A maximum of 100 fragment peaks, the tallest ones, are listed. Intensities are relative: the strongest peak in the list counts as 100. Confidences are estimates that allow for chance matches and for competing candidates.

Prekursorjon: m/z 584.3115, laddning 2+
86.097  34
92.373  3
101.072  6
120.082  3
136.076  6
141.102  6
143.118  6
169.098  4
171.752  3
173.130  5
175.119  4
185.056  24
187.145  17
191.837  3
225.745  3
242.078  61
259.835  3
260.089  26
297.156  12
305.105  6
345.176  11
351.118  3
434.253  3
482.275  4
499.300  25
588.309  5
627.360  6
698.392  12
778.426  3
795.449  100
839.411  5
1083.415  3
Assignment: DSGLPAQPNLR
Assignment confidence: near certain
Close rivals: none in contention
Formula: C49H82N16O17
Calculated monoisotopic mass: 1166.6044 Da
Precursor mass error: +3.5 ppm
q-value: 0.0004
Order not fixed by the main ion series: D1-G3, P8-L10
Fragment assignments: y1 (175.119), y4 (499.300), y5 (627.360), y6 (698.392), y7 (795.449), b3 (260.089), y4-NH3 (482.275), y7-NH3 (778.426), b2-H2O (185.056), b3-H2O (242.078), internal PA-CO (141.102), internal PA (169.098), internal PAQ (297.156), imm L/I (86.097), imm Q (101.072)

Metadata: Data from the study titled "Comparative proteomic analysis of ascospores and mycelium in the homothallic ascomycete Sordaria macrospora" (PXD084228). Sample species: Sordaria macrospora. Experimental condition: genotype: wild type; medium: SWG medium. Peptides were produced with trypsin as the protease. The fragmentation method was HCD, and the measurements were made on Q Exactive HF.